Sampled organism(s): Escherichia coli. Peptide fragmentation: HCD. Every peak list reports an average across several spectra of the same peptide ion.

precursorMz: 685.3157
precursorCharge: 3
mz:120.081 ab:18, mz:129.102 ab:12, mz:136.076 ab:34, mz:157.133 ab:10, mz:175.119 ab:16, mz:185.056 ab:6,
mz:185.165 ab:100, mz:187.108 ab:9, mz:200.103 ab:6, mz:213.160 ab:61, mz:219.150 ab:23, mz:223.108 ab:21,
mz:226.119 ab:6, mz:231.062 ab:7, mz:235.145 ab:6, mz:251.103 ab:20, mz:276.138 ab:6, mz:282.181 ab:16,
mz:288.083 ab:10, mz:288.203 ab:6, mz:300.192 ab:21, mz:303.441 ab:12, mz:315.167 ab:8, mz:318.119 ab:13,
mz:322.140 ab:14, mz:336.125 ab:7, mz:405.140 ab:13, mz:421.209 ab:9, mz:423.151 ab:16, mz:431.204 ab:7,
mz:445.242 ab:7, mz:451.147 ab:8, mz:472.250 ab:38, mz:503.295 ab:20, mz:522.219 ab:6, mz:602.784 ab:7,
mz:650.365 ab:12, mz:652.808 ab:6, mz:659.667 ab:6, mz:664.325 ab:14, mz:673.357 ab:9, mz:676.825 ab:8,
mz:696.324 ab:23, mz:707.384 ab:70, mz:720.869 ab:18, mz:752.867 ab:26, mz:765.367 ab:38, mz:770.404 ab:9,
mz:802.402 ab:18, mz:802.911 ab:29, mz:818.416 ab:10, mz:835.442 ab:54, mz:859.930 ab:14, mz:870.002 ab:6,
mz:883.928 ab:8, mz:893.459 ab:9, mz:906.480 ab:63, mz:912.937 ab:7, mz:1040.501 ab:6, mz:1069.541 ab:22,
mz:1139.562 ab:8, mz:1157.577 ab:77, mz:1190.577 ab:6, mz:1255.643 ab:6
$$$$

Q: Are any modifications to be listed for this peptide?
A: Yes, list deamidation on N2 and oxidation on M10.

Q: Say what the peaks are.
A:
  136.08 imm Y
  175.12 y1
  231.06 b2
  288.08 b3
  423.15 a4
  431.20 y3-NH3
  451.15 b4
  652.81 y10++
  664.33 y11-CH4SO++
  696.32 y11++
  720.87 y12-CH4SO++
  752.87 y12++
  765.37 y6
  770.40 y13-CH4SO++
  802.40 y13++
  802.91 y13++ isotope
  883.93 y14++
  893.46 y7
  1040.50 y8
  1139.56 y9-CH4SO

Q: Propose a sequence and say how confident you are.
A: DN(deam)GYVLSTYM(ox)KPGYWSR
Est. probability: 0.99

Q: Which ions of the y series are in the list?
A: y1, y6, y7, y8, y10, y11, y12, y13 and y14.

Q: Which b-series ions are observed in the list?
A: b2, b3 and b4.

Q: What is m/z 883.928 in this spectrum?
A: The annotation at m/z 883.928 is y14++, which stands for the last 14 residues (YVLSTYMKPGYWSR), charge 2+.